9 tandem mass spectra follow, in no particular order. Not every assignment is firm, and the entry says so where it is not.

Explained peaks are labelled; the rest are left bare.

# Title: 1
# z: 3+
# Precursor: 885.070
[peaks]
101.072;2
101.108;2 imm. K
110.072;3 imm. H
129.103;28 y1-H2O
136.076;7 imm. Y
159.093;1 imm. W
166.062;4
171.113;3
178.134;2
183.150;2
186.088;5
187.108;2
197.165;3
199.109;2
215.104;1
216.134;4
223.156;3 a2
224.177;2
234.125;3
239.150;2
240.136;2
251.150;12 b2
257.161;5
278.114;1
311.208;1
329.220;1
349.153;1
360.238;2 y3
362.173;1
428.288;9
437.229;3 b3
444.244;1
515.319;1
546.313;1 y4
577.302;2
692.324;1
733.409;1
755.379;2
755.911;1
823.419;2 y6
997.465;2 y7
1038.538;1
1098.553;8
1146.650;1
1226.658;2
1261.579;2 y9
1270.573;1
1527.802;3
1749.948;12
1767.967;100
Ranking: {"LHWSTETTGTNYYTC[+71.0371]NYWGRK with an M+1 precursor": "90%"}
Organism: Bacillus subtilis; Observed mass: 2652.188 Da (M+1 peak)

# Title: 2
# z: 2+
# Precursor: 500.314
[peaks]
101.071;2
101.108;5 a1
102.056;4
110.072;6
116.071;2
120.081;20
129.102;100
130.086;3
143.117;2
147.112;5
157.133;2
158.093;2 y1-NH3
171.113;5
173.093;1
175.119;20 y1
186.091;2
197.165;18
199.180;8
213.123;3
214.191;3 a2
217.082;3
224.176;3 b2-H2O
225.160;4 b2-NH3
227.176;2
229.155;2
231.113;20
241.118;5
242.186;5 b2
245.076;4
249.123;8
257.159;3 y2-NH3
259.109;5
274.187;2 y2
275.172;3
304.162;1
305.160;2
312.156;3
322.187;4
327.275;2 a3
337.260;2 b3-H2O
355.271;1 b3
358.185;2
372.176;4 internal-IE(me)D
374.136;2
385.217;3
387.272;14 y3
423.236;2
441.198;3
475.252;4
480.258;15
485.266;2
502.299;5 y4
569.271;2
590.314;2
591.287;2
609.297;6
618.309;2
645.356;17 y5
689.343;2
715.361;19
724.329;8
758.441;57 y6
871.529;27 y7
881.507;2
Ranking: {"KIIE(me)DLVR": "90%"}
Modifications: methylation on E4; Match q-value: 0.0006; Organism: Bacillus subtilis; Observed mass: 998.613 Da

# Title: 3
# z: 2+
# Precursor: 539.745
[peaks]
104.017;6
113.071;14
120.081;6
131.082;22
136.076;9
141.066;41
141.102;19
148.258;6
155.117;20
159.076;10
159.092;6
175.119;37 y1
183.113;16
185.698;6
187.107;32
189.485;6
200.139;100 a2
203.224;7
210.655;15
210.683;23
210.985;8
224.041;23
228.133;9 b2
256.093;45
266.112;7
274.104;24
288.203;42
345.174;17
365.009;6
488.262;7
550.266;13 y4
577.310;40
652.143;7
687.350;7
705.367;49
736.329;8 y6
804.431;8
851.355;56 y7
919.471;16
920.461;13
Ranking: {"NIDADTE(me)MR": "85%", "other": "15%"}
Modifications: methylation on E7; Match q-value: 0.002; Organism: Bacillus subtilis; Observed mass: 1077.475 Da

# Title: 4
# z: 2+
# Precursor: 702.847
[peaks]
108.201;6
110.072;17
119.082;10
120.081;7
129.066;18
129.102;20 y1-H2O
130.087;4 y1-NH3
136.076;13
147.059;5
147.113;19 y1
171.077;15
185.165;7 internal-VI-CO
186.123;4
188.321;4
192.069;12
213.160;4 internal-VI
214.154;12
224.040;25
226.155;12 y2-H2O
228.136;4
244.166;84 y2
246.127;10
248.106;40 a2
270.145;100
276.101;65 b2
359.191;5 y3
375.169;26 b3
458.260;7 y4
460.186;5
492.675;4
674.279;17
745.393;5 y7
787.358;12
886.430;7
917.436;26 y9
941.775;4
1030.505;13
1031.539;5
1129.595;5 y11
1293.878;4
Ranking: {"TC[+71.0371]VIGN[+0.9840]GMVVDPK": "90%"}
Organism: Bacillus subtilis; Observed mass: 1403.679 Da

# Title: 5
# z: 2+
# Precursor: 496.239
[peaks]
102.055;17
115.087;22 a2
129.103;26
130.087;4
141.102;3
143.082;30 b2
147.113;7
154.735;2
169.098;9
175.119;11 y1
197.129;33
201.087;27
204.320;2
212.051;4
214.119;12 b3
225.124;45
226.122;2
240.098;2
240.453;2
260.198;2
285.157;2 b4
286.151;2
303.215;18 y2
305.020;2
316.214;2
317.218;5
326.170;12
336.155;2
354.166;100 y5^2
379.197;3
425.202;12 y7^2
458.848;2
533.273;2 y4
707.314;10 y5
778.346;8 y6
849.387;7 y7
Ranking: {"AAAAC[+71.0371]DDKR": "60%", "other": "40%"}
Observed mass: 990.463 Da

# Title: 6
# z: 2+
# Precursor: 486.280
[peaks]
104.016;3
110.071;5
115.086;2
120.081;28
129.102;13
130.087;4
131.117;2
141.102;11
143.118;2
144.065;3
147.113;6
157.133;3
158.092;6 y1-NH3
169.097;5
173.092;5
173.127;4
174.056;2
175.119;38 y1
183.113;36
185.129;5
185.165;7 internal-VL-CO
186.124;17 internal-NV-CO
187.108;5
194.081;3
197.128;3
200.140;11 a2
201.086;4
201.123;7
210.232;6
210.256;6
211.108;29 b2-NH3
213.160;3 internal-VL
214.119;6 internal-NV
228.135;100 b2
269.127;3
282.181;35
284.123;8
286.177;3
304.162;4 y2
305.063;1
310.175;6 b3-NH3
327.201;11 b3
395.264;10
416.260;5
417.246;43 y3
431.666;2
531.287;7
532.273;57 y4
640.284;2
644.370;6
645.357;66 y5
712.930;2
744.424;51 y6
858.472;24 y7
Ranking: {"LNVLDLQ(deam)R": "99%"}
Modifications: deamidation on Q7; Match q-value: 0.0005; Organism: Bacillus subtilis; Observed mass: 970.545 Da

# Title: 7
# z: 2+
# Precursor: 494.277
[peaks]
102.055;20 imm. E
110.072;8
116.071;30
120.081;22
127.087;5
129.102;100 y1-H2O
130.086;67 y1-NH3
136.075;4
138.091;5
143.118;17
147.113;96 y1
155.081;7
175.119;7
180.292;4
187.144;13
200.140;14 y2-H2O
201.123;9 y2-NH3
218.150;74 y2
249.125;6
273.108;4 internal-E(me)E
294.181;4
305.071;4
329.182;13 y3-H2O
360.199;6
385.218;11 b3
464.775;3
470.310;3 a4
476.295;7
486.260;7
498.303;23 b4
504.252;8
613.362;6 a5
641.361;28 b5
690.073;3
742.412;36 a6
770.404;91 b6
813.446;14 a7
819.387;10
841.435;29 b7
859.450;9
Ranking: {"RVEIE(me)EAK": "90%"}
Modifications: methylation on E5; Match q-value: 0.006; Organism: Bacillus subtilis; Observed mass: 986.539 Da

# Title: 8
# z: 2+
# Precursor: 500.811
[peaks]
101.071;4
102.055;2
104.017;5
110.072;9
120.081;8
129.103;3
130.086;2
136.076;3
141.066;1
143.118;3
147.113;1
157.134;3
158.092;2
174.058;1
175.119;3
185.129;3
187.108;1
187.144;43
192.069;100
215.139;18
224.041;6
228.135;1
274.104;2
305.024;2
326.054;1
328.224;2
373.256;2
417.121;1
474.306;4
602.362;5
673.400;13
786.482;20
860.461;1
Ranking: no confident match
Observed mass: 999.607 Da

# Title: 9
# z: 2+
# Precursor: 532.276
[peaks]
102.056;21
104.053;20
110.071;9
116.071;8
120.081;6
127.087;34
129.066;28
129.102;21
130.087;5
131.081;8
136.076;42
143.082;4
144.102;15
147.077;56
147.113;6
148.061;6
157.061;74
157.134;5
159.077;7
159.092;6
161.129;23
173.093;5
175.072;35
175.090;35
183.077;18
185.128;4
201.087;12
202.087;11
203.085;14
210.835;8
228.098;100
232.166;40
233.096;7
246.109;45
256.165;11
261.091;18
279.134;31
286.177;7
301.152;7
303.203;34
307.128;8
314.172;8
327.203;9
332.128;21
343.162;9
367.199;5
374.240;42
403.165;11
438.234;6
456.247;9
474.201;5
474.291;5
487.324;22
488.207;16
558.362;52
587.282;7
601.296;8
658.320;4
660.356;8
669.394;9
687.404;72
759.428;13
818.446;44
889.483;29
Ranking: no confident match
Observed mass: 1062.537 Da

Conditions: Sampled organism(s): Bacillus subtilis subsp. subtilis str. 168. Proteins were digested with trypsin. The instrument in this experiment was Q Exactive.